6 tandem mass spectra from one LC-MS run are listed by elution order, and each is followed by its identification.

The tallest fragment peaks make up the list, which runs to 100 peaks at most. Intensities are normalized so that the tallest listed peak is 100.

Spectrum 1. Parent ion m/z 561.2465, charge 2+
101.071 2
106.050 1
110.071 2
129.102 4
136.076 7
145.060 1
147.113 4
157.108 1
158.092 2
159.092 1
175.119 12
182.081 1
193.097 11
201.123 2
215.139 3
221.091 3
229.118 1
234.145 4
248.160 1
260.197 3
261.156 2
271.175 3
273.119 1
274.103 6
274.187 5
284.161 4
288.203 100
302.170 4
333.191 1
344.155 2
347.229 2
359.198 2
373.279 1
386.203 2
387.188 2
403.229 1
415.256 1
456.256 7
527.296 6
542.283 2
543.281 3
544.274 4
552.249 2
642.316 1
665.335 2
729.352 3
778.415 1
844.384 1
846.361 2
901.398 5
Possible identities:
#1 GYGDSDAPPSR 99%
Mass error: -0.1 ppm
Intensity explained: 28%
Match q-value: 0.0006
Identified fragments:
* 175.119 = y1 +R
* 359.198 = y3 +PS
* 456.256 = y4 +P
* 527.296 = y5 +A
* 642.316 = y6 +D
* 729.352 = y7 +S
* 844.384 = y8 +D
* 901.398 = y9 +G
* 221.091 = b2 +GY
* 157.108 = y1-H2O
* 158.092 = y1-NH3
* 193.097 = a2
* 552.249 = precursor-H2O(2+)
* 274.103 = internal SDA
* 136.076 = Imm-Y

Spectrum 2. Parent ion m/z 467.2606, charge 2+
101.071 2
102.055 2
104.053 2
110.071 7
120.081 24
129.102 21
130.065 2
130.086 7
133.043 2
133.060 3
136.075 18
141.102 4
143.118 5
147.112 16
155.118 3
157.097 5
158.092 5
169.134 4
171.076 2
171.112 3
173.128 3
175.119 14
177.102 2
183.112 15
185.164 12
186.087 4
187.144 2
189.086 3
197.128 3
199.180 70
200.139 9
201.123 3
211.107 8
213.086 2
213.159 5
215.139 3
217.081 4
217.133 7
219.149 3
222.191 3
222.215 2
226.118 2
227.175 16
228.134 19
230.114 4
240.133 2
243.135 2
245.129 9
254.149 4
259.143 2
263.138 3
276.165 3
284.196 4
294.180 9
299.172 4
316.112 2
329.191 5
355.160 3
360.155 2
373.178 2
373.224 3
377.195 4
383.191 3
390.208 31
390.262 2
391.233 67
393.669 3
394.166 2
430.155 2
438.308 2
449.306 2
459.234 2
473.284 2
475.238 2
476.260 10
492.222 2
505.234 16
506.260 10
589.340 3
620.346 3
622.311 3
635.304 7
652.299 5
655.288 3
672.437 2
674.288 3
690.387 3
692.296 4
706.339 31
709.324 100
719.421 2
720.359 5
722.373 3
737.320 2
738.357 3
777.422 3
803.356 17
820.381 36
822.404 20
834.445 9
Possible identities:
#1 VGSTIFGPR 90%
Mass error: -1.4 ppm
Intensity explained: 13%
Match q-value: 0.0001
Identified fragments:
* 175.119 = y1 +R
* 329.191 = y3 +GP
* 476.260 = y4 +F
* 589.340 = y5 +I
* 690.387 = y6 +T
* 777.422 = y7 +S
* 834.445 = y8 +G
* 157.097 = b2 +VG
* 158.092 = y1-NH3
* 459.234 = y4-NH3
* 226.118 = b3-H2O
* 129.102 = a2
* 120.081 = Imm-F
Apparently also in the isolation window: INAEDPFK [z=2] - y1 147.112, b2 228.134, y2 294.180, b3 299.172, y3 391.233, y4 506.260, y5 635.304, y6 706.339, y7 820.381

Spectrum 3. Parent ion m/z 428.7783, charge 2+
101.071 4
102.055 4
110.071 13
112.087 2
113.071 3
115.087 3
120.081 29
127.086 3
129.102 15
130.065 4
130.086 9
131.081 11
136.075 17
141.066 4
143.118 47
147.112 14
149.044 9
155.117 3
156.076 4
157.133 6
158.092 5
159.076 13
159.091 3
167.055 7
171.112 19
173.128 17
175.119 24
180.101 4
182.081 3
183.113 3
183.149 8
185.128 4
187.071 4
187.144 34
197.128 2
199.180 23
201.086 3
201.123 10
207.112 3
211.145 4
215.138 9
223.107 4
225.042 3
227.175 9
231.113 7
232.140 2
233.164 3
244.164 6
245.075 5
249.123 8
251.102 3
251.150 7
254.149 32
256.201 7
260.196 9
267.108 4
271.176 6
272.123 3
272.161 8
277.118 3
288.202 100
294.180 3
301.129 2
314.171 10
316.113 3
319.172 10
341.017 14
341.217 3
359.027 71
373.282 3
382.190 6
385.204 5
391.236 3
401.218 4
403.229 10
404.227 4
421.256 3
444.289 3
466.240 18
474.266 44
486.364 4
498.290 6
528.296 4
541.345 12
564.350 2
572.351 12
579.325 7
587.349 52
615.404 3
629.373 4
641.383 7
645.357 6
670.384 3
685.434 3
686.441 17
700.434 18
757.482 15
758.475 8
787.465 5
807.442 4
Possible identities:
#1 VAAELLIK 90%
Mass error: -1.1 ppm
Intensity explained: 15%
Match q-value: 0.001
Identified fragments:
* 147.112 = y1 +K
* 260.196 = y2 +I
* 373.282 = y3 +L
* 486.364 = y4 +L
* 615.404 = y5 +E
* 686.441 = y6 +A
* 757.482 = y7 +A
* 171.112 = b2 +VA
* 129.102 = y1-H2O
* 130.086 = y1-NH3
* 143.118 = a2
* 102.055 = Imm-E

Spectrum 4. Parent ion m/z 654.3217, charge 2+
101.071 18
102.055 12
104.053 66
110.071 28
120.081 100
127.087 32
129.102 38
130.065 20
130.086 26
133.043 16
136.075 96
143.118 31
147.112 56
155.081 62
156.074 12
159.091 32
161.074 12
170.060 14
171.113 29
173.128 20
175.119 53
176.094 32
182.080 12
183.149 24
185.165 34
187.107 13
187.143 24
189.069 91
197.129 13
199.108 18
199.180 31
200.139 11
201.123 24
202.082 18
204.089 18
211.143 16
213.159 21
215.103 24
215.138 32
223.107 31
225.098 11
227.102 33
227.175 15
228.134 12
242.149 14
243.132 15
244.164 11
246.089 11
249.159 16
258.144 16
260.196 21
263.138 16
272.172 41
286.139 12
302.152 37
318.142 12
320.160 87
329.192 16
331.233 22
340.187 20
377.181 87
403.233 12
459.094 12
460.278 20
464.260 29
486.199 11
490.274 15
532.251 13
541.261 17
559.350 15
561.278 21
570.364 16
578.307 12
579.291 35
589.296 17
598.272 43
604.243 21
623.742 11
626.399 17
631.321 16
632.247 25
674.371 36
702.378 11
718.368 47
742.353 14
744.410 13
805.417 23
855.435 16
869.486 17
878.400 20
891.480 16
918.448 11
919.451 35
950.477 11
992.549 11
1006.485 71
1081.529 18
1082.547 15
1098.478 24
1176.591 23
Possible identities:
#1 MGLSNMDVEALK 99%
Mass error: +2.1 ppm
Intensity explained: 24%
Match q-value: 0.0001
Species: Arabidopsis thaliana
Identified fragments:
* 147.112 = y1 +K
* 260.196 = y2 +L
* 331.233 = y3 +A
* 460.278 = y4 +E
* 559.350 = y5 +V
* 674.371 = y6 +D
* 805.417 = y7 +M
* 919.451 = y8 +N
* 1006.485 = y9 +S
* 1176.591 = y11 +GL
* 189.069 = b2 +MG
* 302.152 = b3 +L
* 129.102 = y1-H2O
* 130.086 = y1-NH3
* 486.199 = b5-NH3
* 161.074 = a2
* 258.144 = internal GLS
* 102.055 = Imm-E
* 104.053 = Imm-M
Apparently also in the isolation window: LPGYC[Carbamidomethyl]PMPAFR [z=2] - y1 175.119, b2 211.143, y4 490.274, y6 718.368, y7 878.400, y9 1098.478

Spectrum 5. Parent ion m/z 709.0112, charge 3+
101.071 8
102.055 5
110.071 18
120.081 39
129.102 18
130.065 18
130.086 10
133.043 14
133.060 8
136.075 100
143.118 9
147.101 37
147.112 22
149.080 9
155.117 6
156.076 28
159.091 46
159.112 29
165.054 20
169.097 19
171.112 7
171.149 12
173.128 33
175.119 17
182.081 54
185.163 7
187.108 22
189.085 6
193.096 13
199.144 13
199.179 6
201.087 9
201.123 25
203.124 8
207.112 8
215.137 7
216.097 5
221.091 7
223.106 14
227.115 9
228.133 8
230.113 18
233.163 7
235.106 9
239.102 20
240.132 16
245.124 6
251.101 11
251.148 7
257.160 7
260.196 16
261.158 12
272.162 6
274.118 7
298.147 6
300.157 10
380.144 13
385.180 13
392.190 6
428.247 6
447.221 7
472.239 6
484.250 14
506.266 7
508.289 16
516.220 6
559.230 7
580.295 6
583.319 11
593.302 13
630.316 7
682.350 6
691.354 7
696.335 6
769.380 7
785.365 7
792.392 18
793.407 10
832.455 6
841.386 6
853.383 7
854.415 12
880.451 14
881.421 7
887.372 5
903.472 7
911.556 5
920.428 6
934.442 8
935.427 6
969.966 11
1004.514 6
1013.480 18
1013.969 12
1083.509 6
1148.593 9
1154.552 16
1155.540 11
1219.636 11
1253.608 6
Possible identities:
#1 VSAC[Carbamidomethyl]GIFHVAYQGC[Carbamidomethyl]TDVLK 99%
Mass error: -0.7 ppm
Intensity explained: 33%
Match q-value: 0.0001
Species: Arabidopsis thaliana
Identified fragments:
* 147.112 = y1 +K
* 260.196 = y2 +L
* 792.392 = y7
* 1083.509 = y9 +YQ
* 1154.552 = y10 +A
* 1253.608 = y11 +V
* 769.380 = y13(2+) +FH
* 854.415 = y15(2+) +GI
* 934.442 = y16(2+) +C[Carbamidomethyl]
* 969.966 = y17(2+) +A
* 1013.480 = y18(2+) +S
* 187.108 = b2 +VS
* 129.102 = y1-H2O
* 130.086 = y1-NH3
* 169.097 = b2-H2O
* 240.132 = b3-H2O
* 159.112 = a2
* 101.071 = Imm-Q
* 110.071 = Imm-H
* 120.081 = Imm-F
* 133.043 = Imm-C(cam)
* 136.075 = Imm-Y

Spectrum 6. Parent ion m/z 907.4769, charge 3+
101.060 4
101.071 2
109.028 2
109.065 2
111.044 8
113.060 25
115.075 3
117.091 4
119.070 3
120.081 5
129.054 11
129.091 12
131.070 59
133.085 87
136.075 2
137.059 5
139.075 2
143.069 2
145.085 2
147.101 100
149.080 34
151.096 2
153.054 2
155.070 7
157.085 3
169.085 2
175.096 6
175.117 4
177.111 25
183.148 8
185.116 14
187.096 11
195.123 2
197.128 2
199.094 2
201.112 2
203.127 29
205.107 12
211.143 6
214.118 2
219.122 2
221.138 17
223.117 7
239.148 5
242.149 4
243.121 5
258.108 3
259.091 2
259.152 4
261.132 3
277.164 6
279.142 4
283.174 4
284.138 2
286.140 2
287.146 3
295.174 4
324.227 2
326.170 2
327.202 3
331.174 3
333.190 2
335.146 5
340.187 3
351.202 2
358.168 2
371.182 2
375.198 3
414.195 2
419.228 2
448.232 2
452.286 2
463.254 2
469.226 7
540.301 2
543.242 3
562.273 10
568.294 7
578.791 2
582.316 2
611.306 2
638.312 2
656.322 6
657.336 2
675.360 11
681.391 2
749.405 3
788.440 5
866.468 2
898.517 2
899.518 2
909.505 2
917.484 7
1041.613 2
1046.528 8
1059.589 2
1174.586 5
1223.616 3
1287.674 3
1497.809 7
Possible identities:
#1 GDLGAELPIEEVPILQEEIINLC[Carbamidomethyl]R 90%
Mass error: -0.5 ppm
Intensity explained: 12%
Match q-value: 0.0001
Identified fragments:
* 175.117 = y1 +R
* 335.146 = y2 +C[Carbamidomethyl]
* 448.232 = y3 +L
* 562.273 = y4 +N
* 675.360 = y5 +I
* 788.440 = y6 +I
* 917.484 = y7 +E
* 1046.528 = y8 +E
* 1174.586 = y9 +Q
* 1287.674 = y10 +L
* 1497.809 = y12 +PI
* 749.405 = y12(2+)
* 286.140 = b3 +GDL
* 414.195 = b5 +GA
* 543.242 = b6 +E
* 656.322 = b7 +L
* 866.468 = b9 +PI
* 1223.616 = b12 +EEV
* 578.791 = y9-H2O(2+)
* 638.312 = b7-H2O
* 101.071 = Imm-Q

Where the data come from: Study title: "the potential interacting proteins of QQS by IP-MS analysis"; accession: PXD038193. The sample originates from Arabidopsis thaliana. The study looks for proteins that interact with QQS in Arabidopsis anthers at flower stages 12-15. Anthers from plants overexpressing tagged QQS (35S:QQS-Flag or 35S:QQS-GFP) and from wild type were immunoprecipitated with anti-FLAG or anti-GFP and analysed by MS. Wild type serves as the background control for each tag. Sample conditions: material: anthers; time: flower stage 12-15; genotype: QQS overexpression (35S:QQS-GFP); extract: anti-GFP immunoprecipitation. The digest was prepared with trypsin. Mass spectrometer LTQ, fragmentation HCD.